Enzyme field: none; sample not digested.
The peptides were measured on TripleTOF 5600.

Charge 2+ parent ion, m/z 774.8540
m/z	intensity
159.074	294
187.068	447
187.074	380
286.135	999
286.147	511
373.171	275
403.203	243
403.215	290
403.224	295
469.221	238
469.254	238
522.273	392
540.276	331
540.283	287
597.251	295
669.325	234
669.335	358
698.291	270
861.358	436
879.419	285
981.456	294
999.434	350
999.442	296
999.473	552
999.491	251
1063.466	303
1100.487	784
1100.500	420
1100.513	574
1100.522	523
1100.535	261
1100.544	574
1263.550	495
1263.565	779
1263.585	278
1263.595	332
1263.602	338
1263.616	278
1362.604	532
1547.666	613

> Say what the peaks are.
403.215 [y4] | 540.276 [y5] | 669.325 [y6] | 999.442 [y9] | 1100.500 [y10] | 1263.565 [y11] | 1362.604 [y12] | 187.074 [b2] | 286.135 [b3] | 522.273 [y5-H2O] | 879.419 [y8-NH3] | 981.456 [y9-H2O] | 159.074 [a2]

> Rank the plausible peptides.
GEVYTCQVEHPSVT
Reliability: 0.99

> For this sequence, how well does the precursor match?
Calculated m/z: 774.8536; error: +0.5 ppm.